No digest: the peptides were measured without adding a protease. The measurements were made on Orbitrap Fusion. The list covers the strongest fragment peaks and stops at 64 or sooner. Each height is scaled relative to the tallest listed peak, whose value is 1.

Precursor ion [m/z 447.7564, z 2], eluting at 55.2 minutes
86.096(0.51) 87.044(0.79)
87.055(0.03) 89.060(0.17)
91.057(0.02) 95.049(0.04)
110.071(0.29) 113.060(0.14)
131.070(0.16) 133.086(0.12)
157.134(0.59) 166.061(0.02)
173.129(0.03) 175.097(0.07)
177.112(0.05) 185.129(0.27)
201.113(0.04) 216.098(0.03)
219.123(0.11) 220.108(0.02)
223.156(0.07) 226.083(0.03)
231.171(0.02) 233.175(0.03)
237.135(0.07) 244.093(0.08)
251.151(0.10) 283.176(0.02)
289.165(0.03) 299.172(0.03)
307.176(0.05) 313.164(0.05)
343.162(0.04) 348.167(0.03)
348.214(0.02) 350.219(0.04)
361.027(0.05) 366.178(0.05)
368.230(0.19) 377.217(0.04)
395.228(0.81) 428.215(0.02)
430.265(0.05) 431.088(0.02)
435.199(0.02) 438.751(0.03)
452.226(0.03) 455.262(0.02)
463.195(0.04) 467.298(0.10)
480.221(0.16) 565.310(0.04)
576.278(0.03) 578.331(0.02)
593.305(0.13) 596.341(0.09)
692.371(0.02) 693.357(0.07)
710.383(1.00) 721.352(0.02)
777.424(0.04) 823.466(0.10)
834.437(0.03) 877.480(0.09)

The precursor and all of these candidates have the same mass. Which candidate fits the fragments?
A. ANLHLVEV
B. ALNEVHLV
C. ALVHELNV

B fits best.

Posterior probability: 99%
Assignments:
710.383,y6
157.134,a2
86.096,immonium L/I
110.071,immonium H
185.129,b2
368.230,y3
480.221,int(NEVH)
823.466,y7
467.298,y4
251.151,int(HL)
596.341,y5
244.093,int(NE)
237.135,int(VH)
223.156,int(HL-CO)
693.357,y6-NH3
366.178,int(EVH)
777.424,b7
350.219,y3-H2O
343.162,int(NEV)
216.098,int(NE-CO)
87.055,immonium N
438.751,parent-H2O^2
226.083,int(NE-H2O)
299.172,b3
348.167,int(EVH-H2O)
428.215,b4
231.171,y2
578.331,y5-H2O
692.371,y6-H2O